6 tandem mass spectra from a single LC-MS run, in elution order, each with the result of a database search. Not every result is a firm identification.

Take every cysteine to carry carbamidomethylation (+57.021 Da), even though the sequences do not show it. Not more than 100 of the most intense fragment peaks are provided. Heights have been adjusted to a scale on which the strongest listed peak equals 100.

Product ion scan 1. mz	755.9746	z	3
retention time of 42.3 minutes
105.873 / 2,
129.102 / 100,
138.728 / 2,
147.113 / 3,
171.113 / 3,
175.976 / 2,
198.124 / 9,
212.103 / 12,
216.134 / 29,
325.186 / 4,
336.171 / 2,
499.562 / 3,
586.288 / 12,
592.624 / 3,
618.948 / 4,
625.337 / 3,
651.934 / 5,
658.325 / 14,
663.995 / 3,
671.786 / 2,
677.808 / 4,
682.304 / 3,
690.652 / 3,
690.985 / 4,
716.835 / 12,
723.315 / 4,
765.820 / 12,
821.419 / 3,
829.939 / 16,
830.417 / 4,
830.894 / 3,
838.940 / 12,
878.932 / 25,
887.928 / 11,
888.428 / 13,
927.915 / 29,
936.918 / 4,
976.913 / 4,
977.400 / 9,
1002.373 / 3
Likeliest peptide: KSLEGTKNNMDENMDES(+79.97)DK with an M+1 precursor [35%]; else KS(+79.97)LEGTKNNMDENMDESDK with an M+1 precursor [5%]
Too few site-determining ions to place the modification firmly.
Neutral mass: 2264.902 Da (M+1 peak)
Explained peaks under the best match: y1 147.113, b2 216.134, b17^2+ 1002.373, y1-H2O 129.102, b2-H2O 198.124

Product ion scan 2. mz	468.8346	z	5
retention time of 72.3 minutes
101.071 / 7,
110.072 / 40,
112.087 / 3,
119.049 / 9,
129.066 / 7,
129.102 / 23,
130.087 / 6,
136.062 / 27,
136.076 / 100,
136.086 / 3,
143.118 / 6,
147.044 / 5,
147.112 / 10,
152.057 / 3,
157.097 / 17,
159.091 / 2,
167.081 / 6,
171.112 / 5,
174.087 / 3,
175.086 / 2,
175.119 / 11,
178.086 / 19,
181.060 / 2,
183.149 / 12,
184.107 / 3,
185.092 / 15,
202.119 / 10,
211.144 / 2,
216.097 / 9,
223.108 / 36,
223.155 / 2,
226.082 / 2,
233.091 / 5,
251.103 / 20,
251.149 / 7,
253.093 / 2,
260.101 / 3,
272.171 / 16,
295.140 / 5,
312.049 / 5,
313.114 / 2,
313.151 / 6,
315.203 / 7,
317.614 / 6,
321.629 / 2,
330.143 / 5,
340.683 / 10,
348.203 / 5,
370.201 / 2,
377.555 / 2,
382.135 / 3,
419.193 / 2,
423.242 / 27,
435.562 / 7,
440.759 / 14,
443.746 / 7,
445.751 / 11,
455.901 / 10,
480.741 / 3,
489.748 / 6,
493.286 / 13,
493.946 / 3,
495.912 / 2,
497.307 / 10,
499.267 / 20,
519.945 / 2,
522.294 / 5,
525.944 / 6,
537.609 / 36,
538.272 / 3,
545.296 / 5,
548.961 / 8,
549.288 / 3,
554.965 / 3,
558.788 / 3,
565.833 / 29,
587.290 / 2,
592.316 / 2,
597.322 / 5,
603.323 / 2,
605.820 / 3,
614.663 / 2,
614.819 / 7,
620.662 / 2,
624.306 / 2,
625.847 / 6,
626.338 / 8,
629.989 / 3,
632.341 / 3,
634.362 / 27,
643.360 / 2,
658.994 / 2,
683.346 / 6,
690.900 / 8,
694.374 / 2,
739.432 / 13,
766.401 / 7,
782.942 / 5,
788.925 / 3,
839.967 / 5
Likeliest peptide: YSPSQNSPIHHIPSRRS(+79.97)PAK with an M+1 precursor [75%]; else YSPSQNSPIHHIPS(+79.97)RRSPAK with an M+1 precursor [20%]
Too few site-determining ions to place the modification firmly.
Neutral mass: 2339.137 Da (M+1 peak)
Explained peaks under the best match: y1 147.112, y3 315.203, y8^2+ 489.748, y10^2+ 614.819, y11^2+ 683.346, y11^3+ 455.901, y13^3+ 525.944, b2 251.103, y1-H2O 129.102, y1-NH3 130.087, y8-H3PO4^2+ 440.759, y8-H2O^2+ 480.741, y9-H3PO4^2+ 497.307, y10-H3PO4^2+ 565.833, y10-H2O^2+ 605.820, y11-H3PO4^2+ 634.362, y12-H3PO4^2+ 690.900, y13-H3PO4^2+ 739.432, y14-H3PO4^2+ 782.942, y15-H3PO4^2+ 839.967, b2-H2O 233.091, b3-H2O 330.143, a2 223.108, int. SP-CO 157.097, int. SP-H2O 167.081, int. PI-CO 183.149, int. SP 185.092, int. PI 211.144, int. SQ 216.097, int. IH-CO 223.155, int. IH 251.149, int. PSQ-H2O 295.140, int. PSQ 313.151, int. PIH 348.203, immonium Q 101.071, immonium H 110.072, immonium R-NH3 112.087, immonium Y 136.076

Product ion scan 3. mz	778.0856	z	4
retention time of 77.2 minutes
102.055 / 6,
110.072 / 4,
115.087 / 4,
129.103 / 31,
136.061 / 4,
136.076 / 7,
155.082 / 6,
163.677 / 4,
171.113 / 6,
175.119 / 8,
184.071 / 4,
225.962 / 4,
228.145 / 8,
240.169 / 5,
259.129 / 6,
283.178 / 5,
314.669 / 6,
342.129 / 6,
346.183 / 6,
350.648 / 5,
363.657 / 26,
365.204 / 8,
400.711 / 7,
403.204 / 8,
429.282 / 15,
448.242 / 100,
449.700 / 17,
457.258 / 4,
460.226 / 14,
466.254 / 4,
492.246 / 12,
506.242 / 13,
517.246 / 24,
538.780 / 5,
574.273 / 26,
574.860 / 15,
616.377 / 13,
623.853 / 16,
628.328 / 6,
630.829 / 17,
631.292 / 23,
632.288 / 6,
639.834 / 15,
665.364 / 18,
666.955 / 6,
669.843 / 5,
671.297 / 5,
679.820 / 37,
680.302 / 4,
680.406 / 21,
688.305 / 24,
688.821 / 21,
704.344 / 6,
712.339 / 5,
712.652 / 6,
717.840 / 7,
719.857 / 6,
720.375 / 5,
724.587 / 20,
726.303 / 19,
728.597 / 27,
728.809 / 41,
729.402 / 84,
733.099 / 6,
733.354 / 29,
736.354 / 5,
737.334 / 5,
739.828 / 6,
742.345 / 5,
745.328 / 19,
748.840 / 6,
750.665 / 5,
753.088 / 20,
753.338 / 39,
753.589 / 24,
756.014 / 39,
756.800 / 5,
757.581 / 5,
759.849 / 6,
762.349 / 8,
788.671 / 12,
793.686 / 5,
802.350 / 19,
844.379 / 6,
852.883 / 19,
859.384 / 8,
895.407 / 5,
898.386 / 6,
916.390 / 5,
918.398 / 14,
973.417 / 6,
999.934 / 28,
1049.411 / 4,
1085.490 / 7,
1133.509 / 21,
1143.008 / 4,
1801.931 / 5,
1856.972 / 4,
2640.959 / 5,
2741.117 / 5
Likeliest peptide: RAHTPT(+79.97)PGIYMGRPTHS(+79.97)GGGGGGGGGGGGGGGGR with an M+2 precursor [40%]; else RAHT(+79.97)PTPGIYMGRPTHS(+79.97)GGGGGGGGGGGGGGGGR with an M+2 precursor [25%]; else RAHTPT(+79.97)PGIYMGRPT(+79.97)HSGGGGGGGGGGGGGGGGR with an M+2 precursor [20%]; else RAHT(+79.97)PTPGIYMGRPT(+79.97)HSGGGGGGGGGGGGGGGGR with an M+2 precursor [15%]
Too few site-determining ions to place the modification firmly.
Neutral mass: 3108.313 Da (M+2 peak)
Explained peaks under the best match: y1 175.119, y4 346.183, y5 403.204, y6 460.226, y7 517.246, y7^2+ 259.129, y8 574.273, y9 631.292, y10 688.305, y11 745.328, y12 802.350, y13 859.384, y14 916.390, y15 973.417, y28^3+ 788.671, b2 228.145, b3 365.204, b4 466.254, b8 898.386, b8^2+ 449.700, b9^2+ 506.242, b13^2+ 759.849, y10-NH3 671.297, y23-H3PO4^2+ 852.883, y24-H3PO4^2+ 918.398, y25-H3PO4^2+ 999.934, y28-H3PO4^2+ 1133.509, b4-H2O 448.242, b6-H2O 726.303, b6-H2O^2+ 363.657, b8-H3PO4^2+ 400.711, b9-H3PO4^2+ 457.258, b10-H3PO4^2+ 538.780, prec-H3PO4^4+ 753.088, int. PG 155.082, int. GI 171.113, immonium H 110.072, immonium Y 136.076, prec-H3PO4^4+ isotope 753.338, prec-H3PO4^4+ 2nd isotope 753.589

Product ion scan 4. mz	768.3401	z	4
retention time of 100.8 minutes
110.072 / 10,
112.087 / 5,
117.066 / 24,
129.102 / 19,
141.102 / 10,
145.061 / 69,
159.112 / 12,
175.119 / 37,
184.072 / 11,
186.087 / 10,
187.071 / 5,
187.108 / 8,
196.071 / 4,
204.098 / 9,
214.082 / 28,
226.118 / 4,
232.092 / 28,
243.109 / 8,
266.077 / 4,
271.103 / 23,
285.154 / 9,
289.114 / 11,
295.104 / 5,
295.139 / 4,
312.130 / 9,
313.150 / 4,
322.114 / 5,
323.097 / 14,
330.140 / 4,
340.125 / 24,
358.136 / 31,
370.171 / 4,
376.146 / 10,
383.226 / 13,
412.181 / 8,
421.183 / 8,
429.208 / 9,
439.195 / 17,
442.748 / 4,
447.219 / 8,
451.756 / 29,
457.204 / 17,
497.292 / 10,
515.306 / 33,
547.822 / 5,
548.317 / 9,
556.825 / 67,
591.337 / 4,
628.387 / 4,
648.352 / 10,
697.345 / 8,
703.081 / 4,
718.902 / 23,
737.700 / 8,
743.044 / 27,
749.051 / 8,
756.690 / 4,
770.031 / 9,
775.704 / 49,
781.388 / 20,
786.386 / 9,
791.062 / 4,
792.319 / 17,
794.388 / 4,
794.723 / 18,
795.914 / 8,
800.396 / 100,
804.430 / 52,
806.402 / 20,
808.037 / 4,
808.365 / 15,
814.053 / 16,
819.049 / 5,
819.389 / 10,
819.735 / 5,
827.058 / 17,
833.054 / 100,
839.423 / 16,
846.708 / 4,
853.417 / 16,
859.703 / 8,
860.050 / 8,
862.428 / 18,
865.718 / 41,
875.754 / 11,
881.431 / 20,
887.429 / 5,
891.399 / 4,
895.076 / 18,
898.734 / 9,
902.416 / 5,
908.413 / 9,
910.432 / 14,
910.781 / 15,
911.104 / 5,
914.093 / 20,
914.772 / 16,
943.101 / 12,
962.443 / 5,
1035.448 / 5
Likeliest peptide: SGSGSVGN(+0.98)GS(+79.97)SRYSPSQNS(+79.97)PIHHIPSRR with an M+1 precursor [70%]; else SGSGSVGNGSSRYS(+79.97)PSQNS(+79.97)PIHHIPSRR with an M+2 precursor [15%]
Neutral mass: 3069.331 Da (M+1 peak)
Explained peaks under the best match: y1 175.119, y4 515.306, y5 628.387, y6^2+ 383.226, y7^2+ 451.756, y9^2+ 556.825, y11^2+ 697.345, y14^2+ 853.417, y20^3+ 808.365, y21^3+ 846.708, y22^3+ 865.718, y23^3+ 898.734, b2 145.061, b3 232.092, b4 289.114, b5 376.146, y4-H2O 497.292, y7-H2O^2+ 442.748, y9-H2O^2+ 547.822, y9-NH3^2+ 548.317, y10-H3PO4^2+ 591.337, y11-H3PO4^2+ 648.352, y14-H3PO4^2+ 804.430, b3-H2O 214.082, b4-H2O 271.103, b5-H2O 358.136, b6-H2O 457.204, a2 117.066, a3 204.098, int. SV-CO 159.112, int. SV 187.108, int. QN 243.109, int. PSQ-H2O 295.139, int. SQN-H2O 312.130, int. PSQ 313.150, int. SQN 330.140, immonium H 110.072, immonium R-NH3 112.087

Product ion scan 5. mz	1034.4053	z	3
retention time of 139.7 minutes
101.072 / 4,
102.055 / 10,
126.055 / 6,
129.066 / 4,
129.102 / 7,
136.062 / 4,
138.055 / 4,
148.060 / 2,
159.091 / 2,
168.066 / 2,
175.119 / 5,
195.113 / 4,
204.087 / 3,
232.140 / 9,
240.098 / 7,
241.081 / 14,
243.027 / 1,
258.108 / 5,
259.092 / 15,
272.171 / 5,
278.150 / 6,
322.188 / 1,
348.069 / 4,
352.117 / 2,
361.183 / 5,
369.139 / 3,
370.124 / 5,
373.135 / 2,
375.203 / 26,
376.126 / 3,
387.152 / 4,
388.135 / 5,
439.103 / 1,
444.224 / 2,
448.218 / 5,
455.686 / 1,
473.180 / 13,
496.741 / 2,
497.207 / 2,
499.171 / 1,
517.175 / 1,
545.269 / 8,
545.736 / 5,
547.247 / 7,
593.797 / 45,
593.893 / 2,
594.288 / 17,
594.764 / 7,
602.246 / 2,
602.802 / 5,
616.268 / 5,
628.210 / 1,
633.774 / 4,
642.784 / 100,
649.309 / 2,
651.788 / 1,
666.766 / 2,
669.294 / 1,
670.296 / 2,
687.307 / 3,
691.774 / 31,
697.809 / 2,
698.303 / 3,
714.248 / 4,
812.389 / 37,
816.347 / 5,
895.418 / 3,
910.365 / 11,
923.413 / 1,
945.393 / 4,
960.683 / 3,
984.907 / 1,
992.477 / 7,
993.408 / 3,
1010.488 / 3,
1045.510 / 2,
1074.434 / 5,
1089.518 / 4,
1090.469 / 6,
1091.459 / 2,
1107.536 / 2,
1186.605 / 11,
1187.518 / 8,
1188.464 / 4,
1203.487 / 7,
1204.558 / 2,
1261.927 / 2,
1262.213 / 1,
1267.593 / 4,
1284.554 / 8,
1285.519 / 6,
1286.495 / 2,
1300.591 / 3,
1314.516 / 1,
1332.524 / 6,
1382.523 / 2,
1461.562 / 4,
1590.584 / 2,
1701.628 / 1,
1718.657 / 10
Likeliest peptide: KWENEEEEEEEEQPPPT(+79.97)PVS(+79.97)GEEGR with an M+1 precursor [99%]
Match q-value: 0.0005; Neutral mass: 3100.194 Da (M+1 peak); Order not fixed by the main ion series: K1-E3, N4-E5, E12-Q13, P14-T17, P18-V19, G21-E22
Explained peaks: y1 175.119, y2 232.140, y3 361.183, y5 547.247, y6 714.248, y8 910.365, y8^2+ 455.686, y12 1382.523, y12^2+ 691.774, b3 444.224, b5 687.307, b6 816.347, b7 945.393, b8 1074.434, b9 1203.487, b9^2+ 602.246, b10 1332.524, b10^2+ 666.766, b11 1461.562, b13 1718.657, y6-H3PO4 616.268, y8-H3PO4 812.389, y9-H3PO4 993.408, y9-H3PO4^2+ 497.207, y10-H3PO4 1090.469, y10-H3PO4^2+ 545.736, y11-H3PO4 1187.518, y12-H3PO4 1284.554, y12-H3PO4^2+ 642.784, b5-H2O 669.294, b10-H2O 1314.516, b13-NH3 1701.628, int. PP 195.113, int. EQ-H2O 240.098, int. EE-H2O 241.081, int. EQ 258.108, int. EE 259.092, int. EEQ-H2O 369.139, int. EEE-H2O 370.124, int. ENE 373.135, int. PPT(+79.97) 376.126, int. EEQ 387.152, int. EEE 388.135, int. PPPT(+79.97) 473.180, int. EEEE 517.175, immonium Q 101.072, immonium E 102.055, immonium W 159.091, b5-H2O isotope 670.296

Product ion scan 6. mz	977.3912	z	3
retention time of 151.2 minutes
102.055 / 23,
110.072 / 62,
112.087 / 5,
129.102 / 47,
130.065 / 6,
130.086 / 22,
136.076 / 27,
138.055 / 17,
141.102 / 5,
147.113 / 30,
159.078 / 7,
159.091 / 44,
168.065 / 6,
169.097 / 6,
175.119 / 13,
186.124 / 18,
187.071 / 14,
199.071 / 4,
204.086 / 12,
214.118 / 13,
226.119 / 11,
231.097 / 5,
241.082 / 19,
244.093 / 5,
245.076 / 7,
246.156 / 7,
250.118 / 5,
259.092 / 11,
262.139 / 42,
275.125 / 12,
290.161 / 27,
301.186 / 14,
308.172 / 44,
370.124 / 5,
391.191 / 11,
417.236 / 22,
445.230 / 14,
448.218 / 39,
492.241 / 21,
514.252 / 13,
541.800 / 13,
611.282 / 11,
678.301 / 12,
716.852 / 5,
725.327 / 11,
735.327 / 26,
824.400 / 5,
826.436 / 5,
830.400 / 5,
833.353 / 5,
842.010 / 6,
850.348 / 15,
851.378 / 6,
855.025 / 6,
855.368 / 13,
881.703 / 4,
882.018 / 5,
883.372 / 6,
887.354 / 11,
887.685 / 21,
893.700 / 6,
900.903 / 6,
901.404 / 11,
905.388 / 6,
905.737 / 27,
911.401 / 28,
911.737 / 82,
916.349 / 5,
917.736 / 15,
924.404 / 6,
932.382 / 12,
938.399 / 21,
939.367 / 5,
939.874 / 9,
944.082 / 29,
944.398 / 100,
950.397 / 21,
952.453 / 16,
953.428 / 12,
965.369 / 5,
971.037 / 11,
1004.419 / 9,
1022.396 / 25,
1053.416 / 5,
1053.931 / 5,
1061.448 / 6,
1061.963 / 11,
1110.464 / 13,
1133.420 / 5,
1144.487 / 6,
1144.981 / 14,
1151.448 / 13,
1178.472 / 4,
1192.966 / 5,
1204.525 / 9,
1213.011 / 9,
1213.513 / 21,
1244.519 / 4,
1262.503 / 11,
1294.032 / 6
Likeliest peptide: IGHHSTSDDS(+79.97)SAYRS(+79.97)VDEVNYWDK with an M+2 precursor [10%]; else IGHHSTSDDSS(+79.97)AYRS(+79.97)VDEVNYWDK with an M+2 precursor [10%]; else IGHHSTSDDS(+79.97)S(+79.97)AYRSVDEVNYWDK with an M+2 precursor [10%]; else IGHHSTSDDSSAY(+79.97)RS(+79.97)VDEVNYWDK with an M+2 precursor [10%]
Too few site-determining ions to place the modification firmly.
Neutral mass: 2929.152 Da (M+2 peak)
Explained peaks under the best match: y1 147.113, y2 262.139, y3 448.218, y4 611.282, y5 725.327, y6 824.400, y7 953.428, b3 308.172, b4 445.230, b9 950.397, y1-H2O 129.102, y1-NH3 130.086, b3-H2O 290.161, b5-H2O 514.252, b9-H2O 932.382, b17-H3PO4^2+ 939.367, b20-H3PO4^2+ 1110.464, a4 417.236, prec-NH3^3+ 971.037, immonium E 102.055, immonium H 110.072, immonium R-NH3 112.087, immonium Y 136.076, immonium W 159.091, b17-H3PO4^2+ isotope 939.874

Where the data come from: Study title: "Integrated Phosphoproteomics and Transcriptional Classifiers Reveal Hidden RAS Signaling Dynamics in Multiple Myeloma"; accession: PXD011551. The sample under study is from Homo sapiens. Sample details: health: multiple myeloma; strain: AMO-1; extract: phosphopeptide enrichment (Fe3+-IMAC). Proteins were cut into peptides with trypsin. Spectra were recorded on Q Exactive Plus using HCD fragmentation.